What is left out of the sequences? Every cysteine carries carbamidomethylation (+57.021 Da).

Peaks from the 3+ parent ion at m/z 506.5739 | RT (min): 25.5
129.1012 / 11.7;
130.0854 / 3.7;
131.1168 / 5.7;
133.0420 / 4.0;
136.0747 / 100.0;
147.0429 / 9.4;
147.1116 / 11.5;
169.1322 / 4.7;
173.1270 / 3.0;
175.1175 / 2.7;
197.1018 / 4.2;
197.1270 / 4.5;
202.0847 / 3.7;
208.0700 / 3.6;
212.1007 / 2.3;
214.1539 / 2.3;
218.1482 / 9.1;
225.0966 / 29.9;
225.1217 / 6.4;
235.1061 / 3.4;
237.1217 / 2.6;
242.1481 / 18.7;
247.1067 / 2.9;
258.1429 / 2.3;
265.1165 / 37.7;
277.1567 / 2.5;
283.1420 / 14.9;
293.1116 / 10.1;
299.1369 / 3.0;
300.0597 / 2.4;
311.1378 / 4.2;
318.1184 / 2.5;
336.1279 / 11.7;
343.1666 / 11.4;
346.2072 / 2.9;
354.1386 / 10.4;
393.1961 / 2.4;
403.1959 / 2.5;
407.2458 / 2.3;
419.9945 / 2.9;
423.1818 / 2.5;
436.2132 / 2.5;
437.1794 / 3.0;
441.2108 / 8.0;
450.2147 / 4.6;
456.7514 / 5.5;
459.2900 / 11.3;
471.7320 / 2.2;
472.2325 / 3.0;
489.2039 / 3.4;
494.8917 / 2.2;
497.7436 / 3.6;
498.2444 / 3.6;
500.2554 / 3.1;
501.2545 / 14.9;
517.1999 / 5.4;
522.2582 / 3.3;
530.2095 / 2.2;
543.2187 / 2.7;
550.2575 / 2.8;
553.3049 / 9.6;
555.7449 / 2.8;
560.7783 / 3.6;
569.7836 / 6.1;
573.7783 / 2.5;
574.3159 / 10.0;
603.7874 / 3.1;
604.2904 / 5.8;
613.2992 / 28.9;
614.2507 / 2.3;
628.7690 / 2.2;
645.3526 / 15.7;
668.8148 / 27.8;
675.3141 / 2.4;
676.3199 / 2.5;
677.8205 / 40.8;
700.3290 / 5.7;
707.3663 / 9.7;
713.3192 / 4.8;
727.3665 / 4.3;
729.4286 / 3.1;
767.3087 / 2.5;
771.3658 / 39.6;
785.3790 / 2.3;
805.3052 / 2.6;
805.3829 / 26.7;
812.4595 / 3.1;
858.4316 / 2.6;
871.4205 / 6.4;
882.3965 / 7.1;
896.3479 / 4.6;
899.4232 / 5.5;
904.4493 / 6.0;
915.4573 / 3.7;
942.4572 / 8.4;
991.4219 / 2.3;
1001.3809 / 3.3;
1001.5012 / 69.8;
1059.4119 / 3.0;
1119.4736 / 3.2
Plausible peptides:
1) YESHPVCADLQAK | 0.99
Mods: only the fixed ones | Theoretical neutral mass: 1516.6980 Da | Precursor error: +1.2 ppm | Matched intensity: 67% | Bond coverage: 12 of 12 | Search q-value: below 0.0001 | Precursor neutral mass: 1516.700 Da
Assignments:
- y1-H2O, 129.1012
- y1-NH3, 130.0854
- immonium C(cam), 133.0420
- immonium Y, 136.0747
- y1, 147.1116
- internal PV-CO, 169.1322
- internal SH-CO, 197.1018
- internal PV, 197.1270
- internal LQ-CO, 214.1539
- y2, 218.1482
- internal SH, 225.0966
- internal LQ, 242.1481
- a2, 265.1165
- b2, 293.1116
- internal ESH-H2O, 336.1279
- y3, 346.2072
- internal ESH, 354.1386
- y7 2+, 403.1959
- b7 2+, 437.1794
- y4, 459.2900
- a4, 489.2039
- y9 2+, 501.2545
- b4, 517.1999
- b9 2+, 530.2095
- internal PVCAD, 543.2187
- y10-H2O 2+, 560.7783
- y10 2+, 569.7836
- y5, 574.3159
- y11-H2O 2+, 604.2904
- y11 2+, 613.2992
- b5, 614.2507
- y6, 645.3526
- y12-H2O 2+, 668.8148
- y12 2+, 677.8205
- b6, 713.3192
- y7, 805.3829
- y8, 904.4493
- y9, 1001.5012
- b9, 1059.4119
Probably co-isolated: FYYTAGSSSPTHAK/3 at m/z 506.24, with b2 311.1378, y5 553.3049, y7 727.3665, y9 871.4205, y10 942.4572

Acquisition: Sample source (organism): Homo sapiens. Peptides were generated by digestion with trypsin. Spectra were recorded on Orbitrap Fusion Lumos using HCD fragmentation.